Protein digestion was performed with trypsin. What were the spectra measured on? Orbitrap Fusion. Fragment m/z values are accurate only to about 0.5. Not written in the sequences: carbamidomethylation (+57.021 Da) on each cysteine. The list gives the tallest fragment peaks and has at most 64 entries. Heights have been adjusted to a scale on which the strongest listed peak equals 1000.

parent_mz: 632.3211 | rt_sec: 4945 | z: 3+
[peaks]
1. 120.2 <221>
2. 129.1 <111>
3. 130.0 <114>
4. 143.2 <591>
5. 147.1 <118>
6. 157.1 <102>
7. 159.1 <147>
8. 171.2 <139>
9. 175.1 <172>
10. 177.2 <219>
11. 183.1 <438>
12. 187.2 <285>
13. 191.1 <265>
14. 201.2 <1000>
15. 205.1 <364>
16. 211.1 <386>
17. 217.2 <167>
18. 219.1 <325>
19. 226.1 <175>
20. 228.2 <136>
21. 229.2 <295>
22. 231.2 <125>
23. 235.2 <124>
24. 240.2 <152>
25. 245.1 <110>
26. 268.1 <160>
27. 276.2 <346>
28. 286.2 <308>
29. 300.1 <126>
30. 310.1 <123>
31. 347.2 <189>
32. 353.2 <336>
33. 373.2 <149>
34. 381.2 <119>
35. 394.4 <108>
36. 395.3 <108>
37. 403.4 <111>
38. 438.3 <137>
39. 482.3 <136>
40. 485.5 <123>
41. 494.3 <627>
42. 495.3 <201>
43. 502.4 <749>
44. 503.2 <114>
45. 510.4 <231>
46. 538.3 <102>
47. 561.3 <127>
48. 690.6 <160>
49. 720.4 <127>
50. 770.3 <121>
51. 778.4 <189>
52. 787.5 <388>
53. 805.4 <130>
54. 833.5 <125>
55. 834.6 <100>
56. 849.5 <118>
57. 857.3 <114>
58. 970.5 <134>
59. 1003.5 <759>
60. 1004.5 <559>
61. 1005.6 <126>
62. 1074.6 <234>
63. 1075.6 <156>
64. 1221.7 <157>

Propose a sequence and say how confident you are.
{"EVGIGFAFAPQFHPSYK": "99%"}

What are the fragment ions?
imm F (120.2), y1-H2O (129.1), y1 (147.1), a2 (201.2), b2-H2O (211.1), b2 (229.2), b3-H2O (268.1), b3 (286.2), y2 (310.1), b4-H2O (381.2), b5-H2O (438.3), y4 (494.3), y8²⁺ (502.4), y12²⁺ (720.4), y6 (778.4), y14²⁺ (805.4), y8 (1003.5), y8 isotope (1004.5), y9 (1074.6), y9 isotope (1075.6), y10 (1221.7)

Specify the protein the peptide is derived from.
Anthranilate phosphoribosyltransferase (trpD, A0R048), residues 165 to 181.

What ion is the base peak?
The peak at m/z 201.2 is assigned to a2, which represents the first 2 residues (EV), charge 1+, minus CO.

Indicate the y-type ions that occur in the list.
y1, y2, y4, y6, y8, y9, y10, y12 and y14.

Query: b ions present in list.
b2 and b3.